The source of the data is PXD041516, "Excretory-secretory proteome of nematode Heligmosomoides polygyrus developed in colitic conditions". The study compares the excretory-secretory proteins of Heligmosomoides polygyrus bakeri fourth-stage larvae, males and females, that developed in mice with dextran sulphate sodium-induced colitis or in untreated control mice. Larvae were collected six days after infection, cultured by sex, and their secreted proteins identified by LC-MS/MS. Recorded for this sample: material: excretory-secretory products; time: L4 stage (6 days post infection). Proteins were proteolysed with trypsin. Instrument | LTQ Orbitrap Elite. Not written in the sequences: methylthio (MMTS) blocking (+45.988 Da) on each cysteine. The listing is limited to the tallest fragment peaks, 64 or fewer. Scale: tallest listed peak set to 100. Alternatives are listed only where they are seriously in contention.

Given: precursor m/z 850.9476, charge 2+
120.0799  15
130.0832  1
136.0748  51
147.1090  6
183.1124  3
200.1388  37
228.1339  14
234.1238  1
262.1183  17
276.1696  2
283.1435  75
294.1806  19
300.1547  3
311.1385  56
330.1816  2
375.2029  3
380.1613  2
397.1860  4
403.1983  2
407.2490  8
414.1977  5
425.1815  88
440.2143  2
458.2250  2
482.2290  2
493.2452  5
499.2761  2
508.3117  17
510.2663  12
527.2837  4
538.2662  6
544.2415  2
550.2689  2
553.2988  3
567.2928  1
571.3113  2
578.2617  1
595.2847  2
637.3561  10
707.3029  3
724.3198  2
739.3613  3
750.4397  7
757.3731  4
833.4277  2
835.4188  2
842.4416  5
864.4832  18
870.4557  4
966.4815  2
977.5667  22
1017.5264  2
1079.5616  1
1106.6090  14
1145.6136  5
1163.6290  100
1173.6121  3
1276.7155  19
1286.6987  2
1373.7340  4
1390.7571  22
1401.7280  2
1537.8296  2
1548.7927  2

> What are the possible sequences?
YFNIGELNLETIFK - 99%

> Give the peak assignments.
120.0799 = immonium F | 136.0748 = immonium Y | 200.1388 = int. NI-CO | 228.1339 = int. NI | 234.1238 = int. FN-CO | 262.1183 = int. FN | 276.1696 = y2-H2O | 283.1435 = a2 | 294.1806 = y2 | 300.1547 = int. IGE | 311.1385 = b2 | 375.2029 = int. FNI | 397.1860 = a3 | 414.1977 = int. NIGE | 425.1815 = b3 | 458.2250 = int. NLET | 508.3117 = y4 | 538.2662 = b4 | 567.2928 = a5 | 578.2617 = b5-NH3 | 595.2847 = b5 | 637.3561 = y5 | 707.3029 = b6-NH3 | 750.4397 = y6 | 842.4416 = precursor-NH3^2 | 864.4832 = y7 | 977.5667 = y8 | 1106.6090 = y9 | 1145.6136 = y10-H2O | 1163.6290 = y10 | 1276.7155 = y11 | 1373.7340 = y12-NH3 | 1390.7571 = y12 | 1537.8296 = y13